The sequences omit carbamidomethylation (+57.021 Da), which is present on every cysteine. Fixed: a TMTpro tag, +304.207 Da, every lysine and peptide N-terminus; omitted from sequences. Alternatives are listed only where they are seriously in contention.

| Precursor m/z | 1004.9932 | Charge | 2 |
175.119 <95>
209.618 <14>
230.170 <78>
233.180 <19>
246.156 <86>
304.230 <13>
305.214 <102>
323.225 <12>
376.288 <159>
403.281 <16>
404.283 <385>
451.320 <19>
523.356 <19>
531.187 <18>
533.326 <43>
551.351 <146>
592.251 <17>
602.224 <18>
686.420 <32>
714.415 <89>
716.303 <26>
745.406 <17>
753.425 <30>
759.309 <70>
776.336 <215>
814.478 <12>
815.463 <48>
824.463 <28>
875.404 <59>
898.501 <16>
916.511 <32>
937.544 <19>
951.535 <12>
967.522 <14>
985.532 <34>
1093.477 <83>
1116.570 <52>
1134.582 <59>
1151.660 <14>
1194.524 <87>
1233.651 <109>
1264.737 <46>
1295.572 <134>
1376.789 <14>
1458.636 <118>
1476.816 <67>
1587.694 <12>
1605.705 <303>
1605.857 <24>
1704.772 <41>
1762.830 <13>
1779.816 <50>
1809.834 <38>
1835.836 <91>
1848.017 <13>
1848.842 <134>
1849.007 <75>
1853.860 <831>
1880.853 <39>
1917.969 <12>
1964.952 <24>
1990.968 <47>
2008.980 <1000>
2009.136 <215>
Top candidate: VFYTTSMVPSGCEAR
Estimated confidence: firm
Chemical formula: C81[13C]7H138N20[15N]2O27S2
Precursor mass error: -0.0 ppm
Matched intensity: 62%
Backbone bonds with an ion: 10 of 14
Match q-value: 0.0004
Source protein: Endoglin (ENG, A0A9F2R3E2)
Protein's organism: Python bivittatus
Identified fragments:
175.119 <95> <y1>
209.618 <14> <unassigned>
230.170 <78> <unassigned>
233.180 <19> <unassigned>
246.156 <86> <y2>
304.230 <13> <unassigned>
305.214 <102> <cleaved tag>
323.225 <12> <unassigned>
376.288 <159> <a1>
403.281 <16> <unassigned>
404.283 <385> <b1>
451.320 <19> <unassigned>
523.356 <19> <a2>
531.187 <18> <int. PSGCE>
533.326 <43> <unassigned>
551.351 <146> <b2>
592.251 <17> <y5>
602.224 <18> <int. PSGCEA>
686.420 <32> <a3>
714.415 <89> <b3>
716.303 <26> <unassigned>
745.406 <17> <unassigned>
753.425 <30> <unassigned>
759.309 <70> <y7-NH3>
776.336 <215> <y7>
814.478 <12> <unassigned>
815.463 <48> <b4>
824.463 <28> <unassigned>
875.404 <59> <y8>
898.501 <16> <b5-H2O>
916.511 <32> <b5>
937.544 <19> <unassigned>
951.535 <12> <unassigned>
967.522 <14> <unassigned>
985.532 <34> <b6-H2O>
1093.477 <83> <y10>
1116.570 <52> <b7-H2O>
1134.582 <59> <b7>
1151.660 <14> <unassigned>
1194.524 <87> <y11>
1233.651 <109> <b8>
1264.737 <46> <unassigned>
1295.572 <134> <y12>
1376.789 <14> <unassigned>
1458.636 <118> <y13>
1476.816 <67> <unassigned>
1587.694 <12> <y14-H2O>
1605.705 <303> <y14>
1605.857 <24> <unassigned>
1704.772 <41> <unassigned>
1762.830 <13> <unassigned>
1779.816 <50> <unassigned>
1809.834 <38> <unassigned>
1835.836 <91> <unassigned>
1848.017 <13> <unassigned>
1848.842 <134> <unassigned>
1849.007 <75> <unassigned>
1853.860 <831> <unassigned>
1880.853 <39> <unassigned>
1917.969 <12> <unassigned>
1964.952 <24> <unassigned>
1990.968 <47> <unassigned>
2008.980 <1000> <prec>
2009.136 <215> <unassigned>

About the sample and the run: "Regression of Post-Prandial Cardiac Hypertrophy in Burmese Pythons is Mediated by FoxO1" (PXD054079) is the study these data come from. Derived from Python bivittatus. The study asks how post-prandial cardiac hypertrophy in Burmese pythons regresses during fasting after a meal. Python ventricular tissue from several feeding timepoints (2 pythons per timepoint, 2 preparations per ventricle) was profiled by TMT-based proteomics alongside transcriptomics, and FoxO1 function was tested in cultured cardiomyocytes treated with post-fed python plasma. Conditions of this sample: material: heart ventricle tissue; mixed: pooled feeding timepoints (TMT multiplex). Protease used: trypsin. Analysis was carried out on Q Exactive HF-X. Fragment m/z values are singly charged equivalents where a charge could be assigned, and as recorded otherwise.